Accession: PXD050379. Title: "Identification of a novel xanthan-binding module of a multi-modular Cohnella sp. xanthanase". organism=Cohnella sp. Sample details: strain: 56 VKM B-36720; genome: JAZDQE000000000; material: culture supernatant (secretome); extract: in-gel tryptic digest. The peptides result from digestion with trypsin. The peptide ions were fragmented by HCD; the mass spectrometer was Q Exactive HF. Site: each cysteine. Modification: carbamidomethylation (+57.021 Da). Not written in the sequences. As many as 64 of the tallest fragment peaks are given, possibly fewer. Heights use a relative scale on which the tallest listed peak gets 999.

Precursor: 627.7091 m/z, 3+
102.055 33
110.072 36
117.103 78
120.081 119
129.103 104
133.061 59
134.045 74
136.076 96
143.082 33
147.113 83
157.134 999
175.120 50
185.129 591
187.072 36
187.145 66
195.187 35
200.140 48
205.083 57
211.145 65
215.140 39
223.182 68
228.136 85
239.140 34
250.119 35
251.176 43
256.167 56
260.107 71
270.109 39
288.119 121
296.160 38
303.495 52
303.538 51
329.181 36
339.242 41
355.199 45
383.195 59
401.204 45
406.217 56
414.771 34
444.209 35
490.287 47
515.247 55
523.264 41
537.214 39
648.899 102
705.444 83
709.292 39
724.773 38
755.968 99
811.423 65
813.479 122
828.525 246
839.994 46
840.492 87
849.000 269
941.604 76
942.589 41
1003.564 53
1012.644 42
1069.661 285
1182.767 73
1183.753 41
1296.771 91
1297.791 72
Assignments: [(147.113, "y1 +K"), (490.287, "y4 +LTE"), (828.525, "y7 +PLK"), (414.771, "y7++"), (941.604, "y8 +L"), (1012.644, "y9 +A"), (1069.661, "y10 +G"), (1182.767, "y11 +L"), (648.899, "y12++ +N"), (705.444, "y13++ +I"), (755.968, "y14++ +T"), (813.479, "y15++ +D"), (849.000, "y16++ +A"), (185.129, "b2 +AL"), (256.167, "b3 +A"), (129.103, "y1-H2O"), (839.994, "y16-H2O++"), (840.492, "y16-NH3++"), (157.134, "a2"), (187.072, "int. AD"), (187.145, "int. TI-CO"), (200.140, "int. IN-CO"), (211.145, "int. LP"), (215.140, "int. TI"), (228.136, "int. IN"), (270.109, "int. ADT-H2O"), (288.119, "int. ADT"), (329.181, "int. TIN"), (339.242, "int. PLK"), (401.204, "int. LADT"), (444.209, "int. DTIN"), (102.055, "imm(E)")]
Ranked matches:
  ALADTINLGALPLKLTEK (prob. 0.99)
Modified residues: none
Elemental formula: C85H149N21O26
Calculated mass: 1880.0983 Da
Explained intensity: 70%
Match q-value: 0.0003
Neutral mass: 1880.105 Da
Residues the ladder does not order: A1-L2, P12-K14, L15-E17